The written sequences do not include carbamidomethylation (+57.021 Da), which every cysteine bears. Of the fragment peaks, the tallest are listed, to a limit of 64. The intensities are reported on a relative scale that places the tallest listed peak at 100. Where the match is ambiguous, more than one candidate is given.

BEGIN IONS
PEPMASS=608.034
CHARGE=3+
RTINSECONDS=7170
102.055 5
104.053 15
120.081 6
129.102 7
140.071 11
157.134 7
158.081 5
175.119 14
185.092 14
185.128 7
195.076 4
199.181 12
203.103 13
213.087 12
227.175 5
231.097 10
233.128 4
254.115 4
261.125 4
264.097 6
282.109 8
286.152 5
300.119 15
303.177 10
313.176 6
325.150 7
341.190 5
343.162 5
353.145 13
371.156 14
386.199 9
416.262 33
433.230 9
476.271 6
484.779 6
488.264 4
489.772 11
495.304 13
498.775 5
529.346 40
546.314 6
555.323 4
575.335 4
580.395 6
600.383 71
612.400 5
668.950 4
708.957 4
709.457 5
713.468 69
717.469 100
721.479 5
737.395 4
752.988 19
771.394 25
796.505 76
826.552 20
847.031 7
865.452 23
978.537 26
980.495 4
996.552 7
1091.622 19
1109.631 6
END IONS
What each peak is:
102.055,a1
157.134,int LA-CO
175.119,y1
185.128,int LA
199.181,int LL-CO
203.103,a2
213.087,b2-H2O
227.175,int LL
231.097,b2
286.152,y2-NH3
300.119,b3-H2O
303.177,y2
371.156,b4-H2O
416.262,y3
433.230,b8-H2O++
489.772,b9-H2O++
495.304,int PLRQ
498.775,b9++
529.346,y4
546.314,b10-H2O++
555.323,b10++
600.383,y5
612.400,y10++
668.950,y11++
708.957,y12-NH3++
709.457,y12-NH3++ isotope
713.468,y6
717.469,y12++
737.395,b7-H2O
752.988,y13++
796.505,y14++
826.552,y7
847.031,y15++
865.452,b8-H2O
978.537,b9-H2O
996.552,b9
1091.622,b10-H2O
1109.631,b10
ID: ETSAPLRQLLLALLQR
Estimated probability: 99%
Lower-ranked matches: -
Intensity explained: 78%; Protein: Serine/threonine-protein kinase ULK1 (ULK1, O75385); Species: Homo sapiens; Measured neutral mass: 1821.080 Da

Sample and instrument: The sample was sourced from Homo sapiens. Sample conditions: material: cultured breast cancer cells; fraction: 01. Protease used: trypsin. Fragmented by HCD.